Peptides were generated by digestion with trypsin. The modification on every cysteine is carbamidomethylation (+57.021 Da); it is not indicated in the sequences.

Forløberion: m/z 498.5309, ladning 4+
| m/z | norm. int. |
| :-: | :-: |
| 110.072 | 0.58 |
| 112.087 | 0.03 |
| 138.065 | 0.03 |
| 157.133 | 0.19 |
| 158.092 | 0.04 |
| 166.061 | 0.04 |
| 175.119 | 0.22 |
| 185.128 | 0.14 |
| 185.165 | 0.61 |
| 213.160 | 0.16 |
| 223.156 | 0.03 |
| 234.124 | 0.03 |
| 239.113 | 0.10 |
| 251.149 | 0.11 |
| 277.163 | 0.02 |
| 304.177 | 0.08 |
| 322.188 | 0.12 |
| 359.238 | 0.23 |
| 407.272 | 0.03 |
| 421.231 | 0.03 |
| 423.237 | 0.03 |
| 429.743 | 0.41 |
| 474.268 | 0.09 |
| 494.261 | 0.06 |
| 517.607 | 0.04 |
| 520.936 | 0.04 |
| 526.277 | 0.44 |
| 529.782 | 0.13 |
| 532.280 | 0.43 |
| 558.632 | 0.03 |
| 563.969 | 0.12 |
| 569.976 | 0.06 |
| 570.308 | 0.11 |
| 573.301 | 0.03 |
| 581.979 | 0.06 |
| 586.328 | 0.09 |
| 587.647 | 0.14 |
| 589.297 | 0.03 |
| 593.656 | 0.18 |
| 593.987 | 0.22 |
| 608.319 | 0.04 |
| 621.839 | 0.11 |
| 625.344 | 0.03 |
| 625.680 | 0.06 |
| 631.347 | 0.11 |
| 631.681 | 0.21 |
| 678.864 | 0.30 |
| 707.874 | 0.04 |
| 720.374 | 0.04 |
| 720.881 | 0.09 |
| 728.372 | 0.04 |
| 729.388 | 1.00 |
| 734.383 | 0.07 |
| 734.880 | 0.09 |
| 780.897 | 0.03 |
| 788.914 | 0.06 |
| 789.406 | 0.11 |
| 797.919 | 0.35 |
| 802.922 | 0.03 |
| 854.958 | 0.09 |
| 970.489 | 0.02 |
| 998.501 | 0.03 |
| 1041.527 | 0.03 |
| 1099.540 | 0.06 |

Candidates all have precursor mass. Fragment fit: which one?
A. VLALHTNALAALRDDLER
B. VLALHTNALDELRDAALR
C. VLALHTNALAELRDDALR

Option C.

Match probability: 99%
Ion assignments: 110.07 imm(H); 112.09 imm(R-NH3); 157.13 int(LA-CO); 158.09 y1-NH3; 175.12 y1; 185.13 int(LA); 185.17 a2; 213.16 b2; 223.16 int(LH-CO); 239.11 int(HT); 251.15 int(LH); 322.19 int(ALH); 359.24 y3; 421.23 y7-NH3^2; 423.24 int(ALHT); 429.74 y7^2; 474.27 y4; 494.26 y8^2; 529.78 y9^2; 532.28 y14^3; 569.98 y15^3; 570.31 y15^3+i; 586.33 y10^2; 589.30 y5; 593.66 y16^3; 593.99 y16^3+i; 621.84 y11^2; 631.35 y17^3; 631.68 y17^3+i; 678.86 y12^2; 720.88 y13-NH3^2; 728.37 y6-NH3; 729.39 y13^2; 788.91 y14-H2O^2; 789.41 y14-NH3^2; 797.92 y14^2; 970.49 y8-NH3; 1041.53 y9-NH3